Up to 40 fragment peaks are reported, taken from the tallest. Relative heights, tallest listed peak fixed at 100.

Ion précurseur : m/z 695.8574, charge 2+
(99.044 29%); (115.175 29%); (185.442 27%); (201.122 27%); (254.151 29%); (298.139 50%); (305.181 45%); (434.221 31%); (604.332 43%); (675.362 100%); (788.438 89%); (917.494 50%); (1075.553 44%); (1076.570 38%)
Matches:
  DSLSAELAAVESAK, probability 99%
PTMs: none
Precursor error: +1.1 ppm
Bonds covered: 7 of 13
Source protein: Uncharacterized protein (CHLRE_16g656950v5, A0A2K3CT91)
Taxon: Chlamydomonas reinhardtii
Measured neutral mass: 1389.700 Da
Order not shown by the fragments: D1-L3, S4-A5, A9-V10, S12-K14
Matched peaks:
201.122  y2-NH3
298.139  b3-H2O
305.181  y3
434.221  y4
604.332  y6
675.362  y7
788.438  y8
917.494  y9
1075.553  y11

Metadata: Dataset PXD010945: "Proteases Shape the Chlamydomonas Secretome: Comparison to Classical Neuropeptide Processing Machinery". Organism(s): Chlamydomonas reinhardtii. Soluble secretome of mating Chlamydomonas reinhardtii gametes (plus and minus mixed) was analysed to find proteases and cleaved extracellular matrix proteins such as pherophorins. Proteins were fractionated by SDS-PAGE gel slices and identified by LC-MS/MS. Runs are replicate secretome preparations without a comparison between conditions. Sample conditions: material: soluble secretome of mating gametes; extract: SDS-PAGE gel slice, tryptic digest. The protein sample was treated with trypsin for digestion. Mass spectrometer: Orbitrap Fusion.